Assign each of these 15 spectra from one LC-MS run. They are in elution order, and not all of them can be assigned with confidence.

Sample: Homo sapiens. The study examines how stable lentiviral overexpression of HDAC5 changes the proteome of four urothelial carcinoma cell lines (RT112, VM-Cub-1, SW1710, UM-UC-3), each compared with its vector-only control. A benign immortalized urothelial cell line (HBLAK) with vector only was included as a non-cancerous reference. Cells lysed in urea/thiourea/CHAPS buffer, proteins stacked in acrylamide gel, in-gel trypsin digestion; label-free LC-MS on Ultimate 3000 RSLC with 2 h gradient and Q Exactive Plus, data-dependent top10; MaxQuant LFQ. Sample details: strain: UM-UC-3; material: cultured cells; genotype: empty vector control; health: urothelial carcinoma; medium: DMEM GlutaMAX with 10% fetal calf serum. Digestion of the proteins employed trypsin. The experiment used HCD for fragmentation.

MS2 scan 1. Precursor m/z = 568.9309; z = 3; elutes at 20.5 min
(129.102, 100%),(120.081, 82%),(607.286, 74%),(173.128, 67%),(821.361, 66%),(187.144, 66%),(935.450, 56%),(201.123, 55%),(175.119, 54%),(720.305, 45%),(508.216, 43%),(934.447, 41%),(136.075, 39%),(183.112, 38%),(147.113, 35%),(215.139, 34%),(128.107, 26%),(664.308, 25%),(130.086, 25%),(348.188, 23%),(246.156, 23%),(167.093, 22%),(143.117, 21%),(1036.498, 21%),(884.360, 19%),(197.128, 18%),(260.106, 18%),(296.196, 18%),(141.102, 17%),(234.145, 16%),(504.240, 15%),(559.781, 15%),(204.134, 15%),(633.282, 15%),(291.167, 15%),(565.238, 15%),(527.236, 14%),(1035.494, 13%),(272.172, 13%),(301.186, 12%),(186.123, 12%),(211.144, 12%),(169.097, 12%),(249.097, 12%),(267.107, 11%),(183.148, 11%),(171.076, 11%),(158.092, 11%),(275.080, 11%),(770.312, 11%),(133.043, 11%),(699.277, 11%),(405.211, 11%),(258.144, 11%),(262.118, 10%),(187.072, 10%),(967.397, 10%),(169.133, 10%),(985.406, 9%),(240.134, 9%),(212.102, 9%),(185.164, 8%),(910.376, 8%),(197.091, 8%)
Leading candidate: (+57.02)-FNAHGDANTIVC(+57.02)NSK (40%) or FNAH(+57.02)GDANTIVC(+57.02)NSK (30%)
Fragment matches under the best match: 120.08 = F immonium, 129.10 = y(1)-H2O, 130.09 = y(1)-NH3, 133.04 = C(cam) immonium, 147.11 = y(1), 234.15 = y(2), 348.19 = y(3), 508.22 = y(4), 527.24 = b(4), 607.29 = y(5), 699.28 = b(6), 770.31 = b(7), 884.36 = b(8), 935.45 = y(8), 967.40 = b(9)-H2O, 985.41 = b(9)

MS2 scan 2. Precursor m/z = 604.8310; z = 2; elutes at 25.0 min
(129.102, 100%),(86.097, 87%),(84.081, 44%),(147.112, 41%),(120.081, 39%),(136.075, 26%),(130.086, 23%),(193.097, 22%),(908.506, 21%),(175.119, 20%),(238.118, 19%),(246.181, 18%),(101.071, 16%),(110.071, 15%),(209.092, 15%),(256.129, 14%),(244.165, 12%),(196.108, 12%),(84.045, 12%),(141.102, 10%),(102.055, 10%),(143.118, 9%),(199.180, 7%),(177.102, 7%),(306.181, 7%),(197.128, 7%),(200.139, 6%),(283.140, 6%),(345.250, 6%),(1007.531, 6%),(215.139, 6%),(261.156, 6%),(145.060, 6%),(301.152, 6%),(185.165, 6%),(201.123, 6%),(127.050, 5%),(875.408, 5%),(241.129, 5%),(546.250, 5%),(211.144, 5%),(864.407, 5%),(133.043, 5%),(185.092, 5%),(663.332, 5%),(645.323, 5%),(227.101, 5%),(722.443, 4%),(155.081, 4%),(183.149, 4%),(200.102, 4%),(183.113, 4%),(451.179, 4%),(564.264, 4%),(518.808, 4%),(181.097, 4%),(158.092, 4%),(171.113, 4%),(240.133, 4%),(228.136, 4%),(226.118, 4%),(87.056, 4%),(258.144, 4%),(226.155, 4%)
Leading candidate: (+57.02)-DKGEYTLVVK (60%) or DKGE(+57.02)YTLVVK (5%)
Fragment matches under the best match: 84.05 = E-H2O immonium, 84.08 = K-NH3 immonium, 86.10 = L/I immonium, 102.06 = E immonium, 129.10 = y(1)-H2O, 130.09 = y(1)-NH3, 136.08 = Y immonium, 145.06 = a(1), 147.11 = y(1), 246.18 = y(2), 283.14 = b(2)-H2O, 301.15 = b(2), 345.25 = y(3), 451.18 = GEYT internal, 518.81 = y(9)²⁺, 722.44 = y(6), 864.41 = b(7), 908.51 = y(8)

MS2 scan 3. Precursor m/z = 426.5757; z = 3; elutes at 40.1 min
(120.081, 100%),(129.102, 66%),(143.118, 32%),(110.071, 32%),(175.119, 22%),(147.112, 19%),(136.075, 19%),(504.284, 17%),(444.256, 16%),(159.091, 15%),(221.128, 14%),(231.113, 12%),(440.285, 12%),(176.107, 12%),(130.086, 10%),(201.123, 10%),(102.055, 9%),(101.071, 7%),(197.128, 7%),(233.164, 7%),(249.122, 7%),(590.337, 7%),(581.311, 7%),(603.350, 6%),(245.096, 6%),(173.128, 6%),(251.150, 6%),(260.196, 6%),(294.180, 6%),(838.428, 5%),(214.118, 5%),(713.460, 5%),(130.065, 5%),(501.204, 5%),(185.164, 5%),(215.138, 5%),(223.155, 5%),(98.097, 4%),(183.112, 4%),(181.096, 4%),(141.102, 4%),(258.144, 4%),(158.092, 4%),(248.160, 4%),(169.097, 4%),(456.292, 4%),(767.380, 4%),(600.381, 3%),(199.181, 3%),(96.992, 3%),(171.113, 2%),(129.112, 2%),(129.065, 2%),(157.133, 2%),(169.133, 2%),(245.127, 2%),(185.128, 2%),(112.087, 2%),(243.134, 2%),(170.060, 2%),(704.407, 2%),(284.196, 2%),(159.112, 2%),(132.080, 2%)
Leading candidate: (+57.02)-VGIIAWHPTAR (70%)
Fragment matches: 110.07 = H immonium, 112.09 = R-NH3 immonium, 129.10 = a(1), 129.11 = R immonium, 158.09 = y(1)-NH3, 159.09 = W immonium, 175.12 = y(1), 214.12 = b(2), 284.20 = GII internal, 440.29 = b(4), 444.26 = y(4), 581.31 = y(5), 838.43 = y(7)

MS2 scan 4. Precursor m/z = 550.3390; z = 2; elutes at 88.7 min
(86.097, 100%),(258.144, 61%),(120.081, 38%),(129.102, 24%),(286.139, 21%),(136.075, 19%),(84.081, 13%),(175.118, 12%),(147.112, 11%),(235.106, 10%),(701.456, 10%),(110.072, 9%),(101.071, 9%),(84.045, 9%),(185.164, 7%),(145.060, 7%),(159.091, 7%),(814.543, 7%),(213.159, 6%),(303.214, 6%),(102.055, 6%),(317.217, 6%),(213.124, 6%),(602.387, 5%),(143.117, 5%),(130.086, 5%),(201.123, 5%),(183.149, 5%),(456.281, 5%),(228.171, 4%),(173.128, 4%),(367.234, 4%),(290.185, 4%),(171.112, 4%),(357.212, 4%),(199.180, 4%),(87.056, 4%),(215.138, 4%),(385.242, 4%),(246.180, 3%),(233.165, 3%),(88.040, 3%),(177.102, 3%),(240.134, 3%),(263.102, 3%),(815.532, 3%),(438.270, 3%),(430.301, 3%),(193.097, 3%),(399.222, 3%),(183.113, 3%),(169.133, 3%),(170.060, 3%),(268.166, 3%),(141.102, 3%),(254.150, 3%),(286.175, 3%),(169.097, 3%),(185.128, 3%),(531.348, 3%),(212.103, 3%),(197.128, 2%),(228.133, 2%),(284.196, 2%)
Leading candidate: (+57.02)-DLIVATIAVK (70%)
Fragment matches: 84.08 = K-NH3 immonium, 86.10 = L/I immonium, 88.04 = D immonium, 129.10 = y(1)-H2O, 130.09 = y(1)-NH3, 143.12 = VA-CO internal, 145.06 = a(1), 147.11 = y(1), 171.11 = VA internal, 185.13 = IA internal, 185.16 = IV-CO internal, 197.13 = TI-H2O internal, 213.16 = IV internal, 215.14 = TI internal, 228.17 = y(2)-H2O, 246.18 = y(2), 258.14 = a(2), 268.17 = ATI-H2O internal, 284.20 = IVA internal, 286.14 = b(2), 286.18 = ATI internal, 317.22 = y(3), 357.21 = ATIA internal, 385.24 = IVAT internal, 399.22 = b(3), 430.30 = y(4), 531.35 = y(5), 602.39 = y(6), 701.46 = y(7), 814.54 = y(8)

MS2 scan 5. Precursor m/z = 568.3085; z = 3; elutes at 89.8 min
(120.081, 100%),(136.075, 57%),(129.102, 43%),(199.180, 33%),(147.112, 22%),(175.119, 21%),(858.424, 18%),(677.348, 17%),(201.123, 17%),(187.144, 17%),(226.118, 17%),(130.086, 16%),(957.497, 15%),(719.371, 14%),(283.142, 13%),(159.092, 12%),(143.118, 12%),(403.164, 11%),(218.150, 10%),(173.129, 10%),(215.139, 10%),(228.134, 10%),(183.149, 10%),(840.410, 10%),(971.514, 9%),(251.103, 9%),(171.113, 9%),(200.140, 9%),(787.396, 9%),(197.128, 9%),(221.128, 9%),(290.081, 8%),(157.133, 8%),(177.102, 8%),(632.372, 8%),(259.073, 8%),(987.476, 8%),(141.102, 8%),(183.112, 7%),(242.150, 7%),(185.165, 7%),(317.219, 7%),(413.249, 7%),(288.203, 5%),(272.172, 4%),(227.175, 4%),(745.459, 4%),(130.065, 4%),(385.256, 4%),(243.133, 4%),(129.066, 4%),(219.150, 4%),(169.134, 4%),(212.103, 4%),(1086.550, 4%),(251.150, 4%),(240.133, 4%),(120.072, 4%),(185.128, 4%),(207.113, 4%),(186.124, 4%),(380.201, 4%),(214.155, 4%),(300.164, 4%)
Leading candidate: (+57.02)-KNILEESLC(+57.02)ELVAK (70%) or K(+57.02)NILEESLC(+57.02)ELVAK (15%)
Taxon: Homo sapiens
Fragment matches under the best match: 129.10 = y(1)-H2O, 130.09 = y(1)-NH3, 147.11 = y(1), 186.12 = b(1), 200.14 = y(2)-H2O, 201.12 = y(2)-NH3, 218.15 = y(2), 272.17 = a(2), 283.14 = b(2)-NH3, 300.16 = b(2), 317.22 = y(3), 385.26 = a(3), 413.25 = b(3), 719.37 = y(6)

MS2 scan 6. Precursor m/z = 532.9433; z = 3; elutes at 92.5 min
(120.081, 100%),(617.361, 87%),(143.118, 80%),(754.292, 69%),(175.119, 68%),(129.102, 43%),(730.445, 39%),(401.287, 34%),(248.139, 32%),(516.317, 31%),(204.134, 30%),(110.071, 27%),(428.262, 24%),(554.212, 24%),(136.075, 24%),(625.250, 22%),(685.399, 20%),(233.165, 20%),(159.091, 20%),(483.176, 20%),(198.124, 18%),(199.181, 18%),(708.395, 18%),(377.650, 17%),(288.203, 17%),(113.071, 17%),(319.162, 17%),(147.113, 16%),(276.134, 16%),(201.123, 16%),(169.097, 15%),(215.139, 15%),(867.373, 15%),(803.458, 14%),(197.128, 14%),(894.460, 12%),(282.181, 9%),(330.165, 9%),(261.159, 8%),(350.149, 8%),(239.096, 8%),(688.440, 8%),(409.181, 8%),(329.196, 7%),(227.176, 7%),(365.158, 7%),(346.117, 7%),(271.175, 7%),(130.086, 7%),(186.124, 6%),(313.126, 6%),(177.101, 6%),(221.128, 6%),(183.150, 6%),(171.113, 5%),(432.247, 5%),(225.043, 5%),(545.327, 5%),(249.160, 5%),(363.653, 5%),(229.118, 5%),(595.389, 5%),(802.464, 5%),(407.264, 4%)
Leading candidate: (+57.02)-C(+57.02)QHAAEIITDLLR (70%)
Fragment matches: 110.07 = H immonium, 175.12 = y(1), 271.18 = y(2)-NH3, 288.20 = y(2), 313.13 = b(5)²⁺, 330.17 = ITD internal, 346.12 = b(2), 377.65 = b(6)²⁺, 401.29 = y(3), 409.18 = HAAE internal, 483.18 = b(3), 516.32 = y(4), 554.21 = b(4), 617.36 = y(5), 625.25 = b(5), 730.45 = y(6), 754.29 = b(6), 867.37 = b(7)

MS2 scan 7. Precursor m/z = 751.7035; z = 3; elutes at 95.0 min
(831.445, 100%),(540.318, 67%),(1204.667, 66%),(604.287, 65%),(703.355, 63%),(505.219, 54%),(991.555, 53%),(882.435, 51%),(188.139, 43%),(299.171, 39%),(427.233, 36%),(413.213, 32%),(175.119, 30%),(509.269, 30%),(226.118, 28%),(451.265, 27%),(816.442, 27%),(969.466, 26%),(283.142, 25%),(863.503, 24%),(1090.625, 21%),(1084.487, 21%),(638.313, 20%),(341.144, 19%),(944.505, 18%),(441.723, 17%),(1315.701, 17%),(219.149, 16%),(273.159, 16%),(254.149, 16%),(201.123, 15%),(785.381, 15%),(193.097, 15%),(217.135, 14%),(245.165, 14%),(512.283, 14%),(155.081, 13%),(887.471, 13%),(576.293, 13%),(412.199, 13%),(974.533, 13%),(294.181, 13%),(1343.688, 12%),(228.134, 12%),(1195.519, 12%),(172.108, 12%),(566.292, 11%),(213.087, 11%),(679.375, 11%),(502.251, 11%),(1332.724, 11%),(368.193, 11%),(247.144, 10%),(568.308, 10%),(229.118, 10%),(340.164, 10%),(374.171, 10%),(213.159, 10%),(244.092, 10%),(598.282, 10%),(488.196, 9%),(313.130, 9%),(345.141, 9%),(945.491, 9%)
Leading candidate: (+57.02)-YFHVVIAGPQDSPFEGGTFK (60%) or YFH(+57.02)VVIAGPQDSPFEGGTFK (10%)
Fragment matches under the best match: 193.10 = a(1), 226.12 = AGP internal, 244.09 = EGG internal, 294.18 = y(2), 340.16 = a(2), 341.14 = PQD internal, 345.14 = EGGT internal, 374.17 = PFE internal, 441.72 = y(8)²⁺, 505.22 = b(3), 509.27 = y(5), 576.29 = a(4), 604.29 = b(4), 638.31 = y(6), 703.36 = b(5), 785.38 = y(7), 816.44 = b(6), 882.44 = y(8), 887.47 = b(7), 944.51 = b(8), 969.47 = y(9), 1084.49 = y(10), 1195.52 = y(11)-NH3

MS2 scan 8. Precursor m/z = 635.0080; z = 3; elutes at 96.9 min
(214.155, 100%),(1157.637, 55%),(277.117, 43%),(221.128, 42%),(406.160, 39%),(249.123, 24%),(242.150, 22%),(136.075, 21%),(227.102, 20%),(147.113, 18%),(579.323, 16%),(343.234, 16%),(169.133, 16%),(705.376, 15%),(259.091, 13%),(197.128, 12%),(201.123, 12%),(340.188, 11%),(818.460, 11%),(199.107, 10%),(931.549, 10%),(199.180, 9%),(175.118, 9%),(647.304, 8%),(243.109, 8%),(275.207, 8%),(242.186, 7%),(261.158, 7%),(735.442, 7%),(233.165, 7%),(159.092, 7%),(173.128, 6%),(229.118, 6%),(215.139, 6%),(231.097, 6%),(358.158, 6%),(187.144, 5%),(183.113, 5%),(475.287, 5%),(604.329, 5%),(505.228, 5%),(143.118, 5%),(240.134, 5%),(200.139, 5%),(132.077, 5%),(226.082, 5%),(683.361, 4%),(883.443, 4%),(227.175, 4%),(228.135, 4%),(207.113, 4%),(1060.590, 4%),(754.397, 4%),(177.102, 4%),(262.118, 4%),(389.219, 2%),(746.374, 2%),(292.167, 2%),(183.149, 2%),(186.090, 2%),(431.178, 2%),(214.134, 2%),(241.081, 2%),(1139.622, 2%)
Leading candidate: (+57.02)-ALFEEVPELLTEAEKK (70%)
Fragment matches: 147.11 = y(1), 214.16 = a(2), 242.15 = b(2), 275.21 = y(2), 340.19 = PEL internal, 358.16 = EEV internal, 389.22 = b(3), 406.16 = FEE internal, 431.18 = TEAE internal, 475.29 = y(4), 505.23 = FEEV internal, 579.32 = y(10)²⁺, 604.33 = y(5), 647.30 = b(5), 683.36 = PELLTE internal, 705.38 = y(6), 746.37 = b(6), 818.46 = y(7), 931.55 = y(8), 1060.59 = y(9), 1139.62 = y(10)-H2O, 1157.64 = y(10)

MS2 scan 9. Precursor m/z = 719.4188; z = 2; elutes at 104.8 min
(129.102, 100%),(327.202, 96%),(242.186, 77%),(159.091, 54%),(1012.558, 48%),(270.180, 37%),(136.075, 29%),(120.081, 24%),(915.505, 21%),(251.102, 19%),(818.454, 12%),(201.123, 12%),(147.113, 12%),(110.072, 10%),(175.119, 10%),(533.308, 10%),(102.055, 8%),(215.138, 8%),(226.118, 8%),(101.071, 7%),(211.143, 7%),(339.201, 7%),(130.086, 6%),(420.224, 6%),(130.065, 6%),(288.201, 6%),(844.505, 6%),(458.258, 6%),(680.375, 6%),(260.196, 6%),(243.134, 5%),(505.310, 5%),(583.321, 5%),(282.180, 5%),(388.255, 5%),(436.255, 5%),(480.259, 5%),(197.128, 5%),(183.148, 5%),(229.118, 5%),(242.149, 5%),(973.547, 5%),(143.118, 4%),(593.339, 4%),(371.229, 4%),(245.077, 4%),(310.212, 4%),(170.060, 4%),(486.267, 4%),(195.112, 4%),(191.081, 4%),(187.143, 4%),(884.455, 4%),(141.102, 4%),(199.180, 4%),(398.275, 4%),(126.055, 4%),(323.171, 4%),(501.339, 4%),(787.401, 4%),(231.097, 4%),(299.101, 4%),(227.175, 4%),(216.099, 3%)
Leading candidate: (+57.02)-VLGVPPPQIFWK (70%)
Fragment matches: 101.07 = Q immonium, 120.08 = F immonium, 129.10 = a(1), 130.09 = y(1)-NH3, 147.11 = y(1), 159.09 = W immonium, 195.11 = PP internal, 197.13 = VP internal, 226.12 = PQ internal, 242.15 = QI internal, 242.19 = a(2), 270.18 = b(2), 323.17 = PPQ internal, 327.20 = b(3), 339.20 = PQI internal, 420.22 = PPPQ internal, 436.26 = PPQI internal, 458.26 = y(7)²⁺, 480.26 = y(3), 486.27 = PQIF internal, 505.31 = b(5)-H2O, 533.31 = PPPQI internal, 583.32 = PPQIF internal, 593.34 = y(4), 680.38 = PPPQIF internal, 818.45 = y(6), 915.51 = y(7), 1012.56 = y(8)

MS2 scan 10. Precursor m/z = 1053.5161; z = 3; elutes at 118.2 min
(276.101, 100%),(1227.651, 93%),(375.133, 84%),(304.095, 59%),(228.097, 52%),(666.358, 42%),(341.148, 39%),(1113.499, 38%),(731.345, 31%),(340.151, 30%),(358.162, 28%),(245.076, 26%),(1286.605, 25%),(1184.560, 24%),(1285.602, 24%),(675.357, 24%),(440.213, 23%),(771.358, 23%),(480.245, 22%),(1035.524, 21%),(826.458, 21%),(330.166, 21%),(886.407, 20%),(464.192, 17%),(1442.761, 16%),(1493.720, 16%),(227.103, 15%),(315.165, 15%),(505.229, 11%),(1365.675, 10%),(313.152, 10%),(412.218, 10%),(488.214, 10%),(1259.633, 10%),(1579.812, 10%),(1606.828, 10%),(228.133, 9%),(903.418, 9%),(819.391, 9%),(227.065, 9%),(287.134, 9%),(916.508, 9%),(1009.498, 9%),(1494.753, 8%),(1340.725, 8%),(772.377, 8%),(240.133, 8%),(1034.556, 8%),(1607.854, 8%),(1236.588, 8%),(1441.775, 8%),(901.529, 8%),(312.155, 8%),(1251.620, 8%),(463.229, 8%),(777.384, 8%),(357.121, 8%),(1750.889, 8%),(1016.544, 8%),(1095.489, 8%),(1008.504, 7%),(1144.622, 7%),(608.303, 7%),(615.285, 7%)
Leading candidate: GYWGLDASAQTTSHELTIPNDLIGC(+57.02)IIGR (75%)
Fragment matches: 464.19 = b(4), 675.36 = y(6), 901.53 = y(8), 903.42 = b(9)-H2O, 1016.54 = y(9), 1227.65 = y(11), 1340.73 = y(12), 1441.78 = y(13)

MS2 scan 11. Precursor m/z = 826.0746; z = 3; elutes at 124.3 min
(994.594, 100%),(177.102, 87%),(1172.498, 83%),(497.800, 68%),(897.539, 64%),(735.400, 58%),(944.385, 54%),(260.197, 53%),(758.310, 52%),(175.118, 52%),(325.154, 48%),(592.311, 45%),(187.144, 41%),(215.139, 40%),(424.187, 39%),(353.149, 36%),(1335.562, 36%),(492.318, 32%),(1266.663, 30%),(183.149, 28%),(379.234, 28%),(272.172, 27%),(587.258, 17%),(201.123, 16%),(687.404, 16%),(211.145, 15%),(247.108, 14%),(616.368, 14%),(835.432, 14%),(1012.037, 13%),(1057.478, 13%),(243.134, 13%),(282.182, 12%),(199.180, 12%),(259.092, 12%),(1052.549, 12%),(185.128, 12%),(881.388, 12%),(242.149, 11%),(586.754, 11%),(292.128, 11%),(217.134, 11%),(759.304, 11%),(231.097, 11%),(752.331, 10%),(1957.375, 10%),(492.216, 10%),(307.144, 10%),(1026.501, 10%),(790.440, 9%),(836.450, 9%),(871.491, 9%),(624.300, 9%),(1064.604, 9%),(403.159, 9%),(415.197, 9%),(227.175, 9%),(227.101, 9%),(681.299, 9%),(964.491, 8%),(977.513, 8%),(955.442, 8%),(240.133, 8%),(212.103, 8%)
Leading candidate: (+57.02)-FSEAEHWLDYFPPLAIQDLK (60%)
Fragment matches: 177.10 = a(1), 183.15 = PL-CO internal, 185.13 = LA internal, 211.15 = PL internal, 242.15 = IQ internal, 260.20 = y(2), 282.18 = PLA internal, 292.13 = b(2), 379.23 = PPLA internal, 403.16 = b(3)-H2O, 415.20 = WLD internal, 492.32 = PPLAI internal, 497.80 = y(9)²⁺, 586.75 = b(9)²⁺, 616.37 = y(5), 687.40 = y(6), 758.31 = b(6), 897.54 = y(8), 944.39 = b(7), 994.59 = y(9), 1057.48 = b(8), 1172.50 = b(9), 1335.56 = b(10)

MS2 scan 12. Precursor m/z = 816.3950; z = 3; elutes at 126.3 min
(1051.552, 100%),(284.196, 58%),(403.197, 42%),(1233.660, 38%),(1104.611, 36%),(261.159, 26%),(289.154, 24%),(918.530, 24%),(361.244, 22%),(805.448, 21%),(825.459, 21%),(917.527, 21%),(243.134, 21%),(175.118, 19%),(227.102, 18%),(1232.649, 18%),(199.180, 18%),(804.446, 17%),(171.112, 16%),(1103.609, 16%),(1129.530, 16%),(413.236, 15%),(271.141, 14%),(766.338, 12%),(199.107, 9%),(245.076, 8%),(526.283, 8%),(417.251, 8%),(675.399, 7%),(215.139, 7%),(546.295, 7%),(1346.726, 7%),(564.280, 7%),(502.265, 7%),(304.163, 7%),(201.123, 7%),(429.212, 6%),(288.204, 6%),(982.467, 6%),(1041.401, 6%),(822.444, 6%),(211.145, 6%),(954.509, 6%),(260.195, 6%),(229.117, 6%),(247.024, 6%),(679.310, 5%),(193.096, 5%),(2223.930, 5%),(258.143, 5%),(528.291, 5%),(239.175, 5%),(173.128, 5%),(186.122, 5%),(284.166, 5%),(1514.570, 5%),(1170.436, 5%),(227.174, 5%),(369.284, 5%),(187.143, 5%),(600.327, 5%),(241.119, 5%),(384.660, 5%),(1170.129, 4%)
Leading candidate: (+57.02)-VFIM(+15.99)DSC(+57.02)DELIPEYLNFIR (70%)
Fragment matches: 175.12 = y(1), 288.20 = y(2), 304.16 = b(2), 413.24 = y(6)²⁺, 417.25 = b(3), 526.28 = y(8)²⁺, 564.28 = b(4), 679.31 = b(5), 766.34 = b(6), 825.46 = y(6), 954.51 = y(7), 1041.40 = b(8), 1051.55 = y(8), 1170.44 = b(9)

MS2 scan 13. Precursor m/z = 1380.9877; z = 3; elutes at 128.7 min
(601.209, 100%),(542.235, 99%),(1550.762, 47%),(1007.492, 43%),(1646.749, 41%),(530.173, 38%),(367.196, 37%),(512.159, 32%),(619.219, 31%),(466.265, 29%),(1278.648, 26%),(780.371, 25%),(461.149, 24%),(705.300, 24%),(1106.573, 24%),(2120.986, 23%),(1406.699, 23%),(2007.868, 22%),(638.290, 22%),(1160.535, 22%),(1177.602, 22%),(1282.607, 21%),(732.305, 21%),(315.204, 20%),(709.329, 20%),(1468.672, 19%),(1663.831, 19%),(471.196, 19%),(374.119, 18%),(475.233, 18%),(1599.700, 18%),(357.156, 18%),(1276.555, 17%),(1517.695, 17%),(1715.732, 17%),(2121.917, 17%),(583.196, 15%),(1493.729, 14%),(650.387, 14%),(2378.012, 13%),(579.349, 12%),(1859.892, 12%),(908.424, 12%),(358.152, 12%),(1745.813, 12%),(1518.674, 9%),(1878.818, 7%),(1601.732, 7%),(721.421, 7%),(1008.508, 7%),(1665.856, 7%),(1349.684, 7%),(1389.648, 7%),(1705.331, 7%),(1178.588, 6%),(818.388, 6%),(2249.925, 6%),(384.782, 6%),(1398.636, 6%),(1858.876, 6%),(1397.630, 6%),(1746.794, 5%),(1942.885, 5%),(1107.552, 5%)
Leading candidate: no peptide assigned

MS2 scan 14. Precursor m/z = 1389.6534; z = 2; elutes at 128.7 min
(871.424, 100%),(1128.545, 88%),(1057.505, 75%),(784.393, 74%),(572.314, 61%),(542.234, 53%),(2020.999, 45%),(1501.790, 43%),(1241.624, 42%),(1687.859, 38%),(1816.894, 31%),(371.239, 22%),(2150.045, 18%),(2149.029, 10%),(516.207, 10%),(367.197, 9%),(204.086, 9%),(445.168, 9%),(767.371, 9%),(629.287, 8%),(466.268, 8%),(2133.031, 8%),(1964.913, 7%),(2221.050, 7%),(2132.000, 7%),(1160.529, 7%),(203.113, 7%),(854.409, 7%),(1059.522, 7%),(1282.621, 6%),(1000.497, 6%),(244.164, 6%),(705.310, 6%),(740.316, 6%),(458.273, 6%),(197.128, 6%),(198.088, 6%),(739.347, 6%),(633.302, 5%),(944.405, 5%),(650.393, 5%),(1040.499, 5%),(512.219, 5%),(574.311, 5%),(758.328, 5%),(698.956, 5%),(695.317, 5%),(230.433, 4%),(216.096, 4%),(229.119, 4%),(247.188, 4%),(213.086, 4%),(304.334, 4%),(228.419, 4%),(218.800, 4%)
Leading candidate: LDSQNAQ(+0.98)GFEWLFLAWSPDNSPVR (95%)
Modifications: deamidation on Q7 | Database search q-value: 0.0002 | Taxon: Homo sapiens | Order not fixed by the main ion series: L1-D2, S3-N5, G8-F9, L12-F13, P18-D19, P22-R24
Fragment matches: 197.13 = PV internal, 198.09 = SQ-H2O internal, 213.09 = PD internal, 216.10 = SQ internal, 229.12 = b(2), 371.24 = y(3), 445.17 = DSQN internal, 458.27 = y(4), 572.31 = y(5), 629.29 = b(6), 740.32 = b(7)-H2O, 758.33 = b(7), 767.37 = y(7)-NH3, 784.39 = y(7), 854.41 = y(8)-NH3, 871.42 = y(8), 944.41 = b(9)-H2O, 1057.51 = y(9), 1128.55 = y(10), 1241.62 = y(11), 1501.79 = y(13), 1687.86 = y(14), 1816.89 = y(15), 2021.00 = y(17), 2132.00 = y(18)-H2O, 2133.03 = y(18)-NH3, 2150.05 = y(18), 2221.05 = y(19)

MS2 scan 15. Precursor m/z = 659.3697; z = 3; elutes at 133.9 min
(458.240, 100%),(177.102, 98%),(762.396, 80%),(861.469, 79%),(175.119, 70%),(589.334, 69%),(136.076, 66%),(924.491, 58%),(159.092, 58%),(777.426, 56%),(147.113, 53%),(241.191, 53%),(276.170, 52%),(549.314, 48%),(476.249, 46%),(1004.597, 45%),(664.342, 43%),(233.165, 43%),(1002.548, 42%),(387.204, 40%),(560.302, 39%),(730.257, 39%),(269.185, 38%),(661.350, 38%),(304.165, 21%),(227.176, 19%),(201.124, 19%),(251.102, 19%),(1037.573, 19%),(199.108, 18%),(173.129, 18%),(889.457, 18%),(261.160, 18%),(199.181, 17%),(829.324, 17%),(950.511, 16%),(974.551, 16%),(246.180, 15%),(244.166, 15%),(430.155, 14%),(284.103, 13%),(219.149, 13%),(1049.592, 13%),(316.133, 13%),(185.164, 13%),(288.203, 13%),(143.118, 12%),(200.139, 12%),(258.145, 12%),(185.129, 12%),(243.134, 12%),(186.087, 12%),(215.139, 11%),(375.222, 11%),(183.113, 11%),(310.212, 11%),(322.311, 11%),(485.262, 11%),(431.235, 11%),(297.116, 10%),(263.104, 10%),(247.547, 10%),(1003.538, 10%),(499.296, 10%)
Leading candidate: (+57.02)-FVTAIWNLLVTTGQEVK (75%)
Fragment matches: 147.11 = y(1), 159.09 = W immonium, 173.13 = VT-CO internal, 177.10 = a(1), 183.11 = VT-H2O internal, 185.13 = AI internal, 186.09 = GQ internal, 199.18 = LL-CO internal, 201.12 = VT internal, 227.18 = LL internal, 246.18 = y(2), 276.17 = a(2), 304.17 = b(2), 375.22 = y(3), 387.20 = b(3)-H2O, 431.24 = y(8)²⁺, 458.24 = b(4)-H2O, 476.25 = b(4), 560.30 = y(5), 589.33 = b(5), 661.35 = y(6), 762.40 = y(7), 777.43 = y(14)-H2O²⁺, 861.47 = y(8), 889.46 = b(7), 974.55 = y(9), 1002.55 = b(8)